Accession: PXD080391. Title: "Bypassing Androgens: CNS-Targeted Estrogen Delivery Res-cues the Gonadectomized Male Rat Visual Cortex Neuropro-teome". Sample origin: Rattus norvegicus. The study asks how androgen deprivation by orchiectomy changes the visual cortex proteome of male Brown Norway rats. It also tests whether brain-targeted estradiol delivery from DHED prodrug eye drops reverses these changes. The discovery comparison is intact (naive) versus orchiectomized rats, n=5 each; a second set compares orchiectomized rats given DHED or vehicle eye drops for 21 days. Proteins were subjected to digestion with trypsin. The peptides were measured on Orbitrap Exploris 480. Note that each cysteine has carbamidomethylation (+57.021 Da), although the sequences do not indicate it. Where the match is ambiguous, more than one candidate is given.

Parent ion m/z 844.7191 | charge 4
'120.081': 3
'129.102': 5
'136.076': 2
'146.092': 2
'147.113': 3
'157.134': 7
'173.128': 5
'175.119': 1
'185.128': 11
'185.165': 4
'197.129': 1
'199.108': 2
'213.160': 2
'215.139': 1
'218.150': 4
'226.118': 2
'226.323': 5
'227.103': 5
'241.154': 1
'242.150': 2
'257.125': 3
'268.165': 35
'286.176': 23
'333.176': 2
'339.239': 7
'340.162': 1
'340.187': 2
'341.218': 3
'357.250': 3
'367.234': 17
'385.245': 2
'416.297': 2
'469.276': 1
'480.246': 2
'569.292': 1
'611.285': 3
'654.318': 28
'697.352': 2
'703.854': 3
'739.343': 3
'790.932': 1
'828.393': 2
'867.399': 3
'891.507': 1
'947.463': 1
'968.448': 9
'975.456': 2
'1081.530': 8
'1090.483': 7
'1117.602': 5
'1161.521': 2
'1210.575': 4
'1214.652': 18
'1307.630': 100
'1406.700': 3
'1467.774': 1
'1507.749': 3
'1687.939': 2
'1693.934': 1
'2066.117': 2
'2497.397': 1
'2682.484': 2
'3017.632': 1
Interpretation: LVQQPQNASTFINRPALGILPPENFVDKLR
Confidence: good
Modifications: none
Formula: C153H247N43O43
Theoretical neutral mass: 3374.8463 Da
Precursor error: +0.3 ppm
Share of listed intensity explained: 12%
Bonds covered: 10 of 29
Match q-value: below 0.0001
From protein: 4-aminobutyrate aminotransferase, mitochondrial (Abat, P50554)
Identified fragments:
'120.081': 3 imm F
'129.102': 5 unknown
'136.076': 2 unknown
'146.092': 2 unknown
'147.113': 3 unknown
'157.134': 7 unknown
'173.128': 5 unknown
'175.119': 1 y_1
'185.128': 11 unknown
'185.165': 4 a_2
'197.129': 1 unknown
'199.108': 2 unknown
'213.160': 2 b_2
'215.139': 1 unknown
'218.150': 4 unknown
'226.118': 2 unknown
'226.323': 5 unknown
'227.103': 5 unknown
'241.154': 1 unknown
'242.150': 2 unknown
'257.125': 3 unknown
'268.165': 35 unknown
'286.176': 23 unknown
'333.176': 2 unknown
'339.239': 7 unknown
'340.162': 1 unknown
'340.187': 2 unknown
'341.218': 3 b_3
'357.250': 3 unknown
'367.234': 17 unknown
'385.245': 2 unknown
'416.297': 2 y_3
'469.276': 1 b_4
'480.246': 2 unknown
'569.292': 1 unknown
'611.285': 3 unknown
'654.318': 28 unknown
'697.352': 2 unknown
'703.854': 3 unknown
'739.343': 3 unknown
'790.932': 1 unknown
'828.393': 2 unknown
'867.399': 3 unknown
'891.507': 1 y_7
'947.463': 1 unknown
'968.448': 9 unknown
'975.456': 2 unknown
'1081.530': 8 unknown
'1090.483': 7 unknown
'1117.602': 5 y_9
'1161.521': 2 unknown
'1210.575': 4 unknown
'1214.652': 18 y_10
'1307.630': 100 unknown
'1406.700': 3 unknown
'1467.774': 1 unknown
'1507.749': 3 unknown
'1687.939': 2 unknown
'1693.934': 1 unknown
'2066.117': 2 unknown
'2497.397': 1 y_22
'2682.484': 2 y_24
'3017.632': 1 y_27-18